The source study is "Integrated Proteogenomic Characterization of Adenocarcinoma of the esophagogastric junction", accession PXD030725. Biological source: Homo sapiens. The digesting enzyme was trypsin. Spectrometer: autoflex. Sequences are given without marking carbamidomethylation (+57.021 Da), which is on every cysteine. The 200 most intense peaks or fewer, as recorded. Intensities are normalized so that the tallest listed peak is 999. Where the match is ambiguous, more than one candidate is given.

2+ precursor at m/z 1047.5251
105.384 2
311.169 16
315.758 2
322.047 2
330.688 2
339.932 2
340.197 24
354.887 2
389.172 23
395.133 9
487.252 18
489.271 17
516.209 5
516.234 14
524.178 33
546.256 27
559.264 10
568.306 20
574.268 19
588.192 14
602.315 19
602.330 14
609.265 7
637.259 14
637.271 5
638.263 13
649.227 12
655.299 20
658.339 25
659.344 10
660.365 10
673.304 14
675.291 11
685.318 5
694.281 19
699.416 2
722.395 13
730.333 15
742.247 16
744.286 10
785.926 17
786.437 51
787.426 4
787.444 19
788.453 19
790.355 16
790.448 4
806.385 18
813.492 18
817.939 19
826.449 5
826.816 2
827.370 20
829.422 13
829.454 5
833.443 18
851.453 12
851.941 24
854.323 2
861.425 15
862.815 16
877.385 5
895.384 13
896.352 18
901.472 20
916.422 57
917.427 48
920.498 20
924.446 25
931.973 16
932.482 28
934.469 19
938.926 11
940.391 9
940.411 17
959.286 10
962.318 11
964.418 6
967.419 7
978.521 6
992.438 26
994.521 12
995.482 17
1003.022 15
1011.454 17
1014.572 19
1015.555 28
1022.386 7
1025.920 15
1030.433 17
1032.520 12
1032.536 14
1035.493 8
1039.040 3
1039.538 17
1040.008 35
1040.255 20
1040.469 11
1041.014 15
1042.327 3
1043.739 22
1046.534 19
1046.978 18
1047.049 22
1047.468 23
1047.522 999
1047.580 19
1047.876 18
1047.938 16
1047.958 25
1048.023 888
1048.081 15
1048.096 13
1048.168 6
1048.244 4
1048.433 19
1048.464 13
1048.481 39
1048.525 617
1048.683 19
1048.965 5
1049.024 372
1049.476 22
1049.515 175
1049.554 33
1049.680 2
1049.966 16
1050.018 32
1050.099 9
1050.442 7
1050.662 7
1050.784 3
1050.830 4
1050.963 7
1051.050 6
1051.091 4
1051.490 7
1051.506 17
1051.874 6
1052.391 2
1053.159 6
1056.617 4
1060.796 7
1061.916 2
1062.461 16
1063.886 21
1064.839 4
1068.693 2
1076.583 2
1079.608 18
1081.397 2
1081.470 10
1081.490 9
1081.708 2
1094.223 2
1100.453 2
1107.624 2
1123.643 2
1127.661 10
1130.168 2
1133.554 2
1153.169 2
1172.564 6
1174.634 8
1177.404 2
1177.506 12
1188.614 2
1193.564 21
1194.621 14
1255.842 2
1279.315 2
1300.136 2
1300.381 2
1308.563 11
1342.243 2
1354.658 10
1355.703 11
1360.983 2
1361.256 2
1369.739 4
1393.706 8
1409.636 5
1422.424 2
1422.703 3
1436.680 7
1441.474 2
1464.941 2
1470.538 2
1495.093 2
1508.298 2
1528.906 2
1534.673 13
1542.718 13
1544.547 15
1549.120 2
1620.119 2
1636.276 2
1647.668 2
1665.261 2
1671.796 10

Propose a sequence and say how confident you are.
1. ACYELGCLLLDKPETVGR | high

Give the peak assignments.
786.437 → y7
524.178 → b4
932.482 → b16++ 13C
658.339 → y6
1193.564 → b10
901.472 → y8
694.281 → b6
788.453 → y7 13C2
1014.572 → y9
787.444 → y7 13C
785.926 → y14++
931.973 → b16++
1062.461 → b9-H2O
637.259 → b5
1308.563 → b11
659.344 → y6 13C
1127.661 → y10
395.133 → b3
1436.680 → b12
967.419 → b8
609.265 → a5
854.323 → b7

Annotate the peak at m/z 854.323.
The peak at m/z 854.323 comes from b7, that is, the first 7 residues (ACYELGC), charge 1+.

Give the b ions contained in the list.
b3, b4, b5, b6, b7, b8, b10, b11, b12 and b16.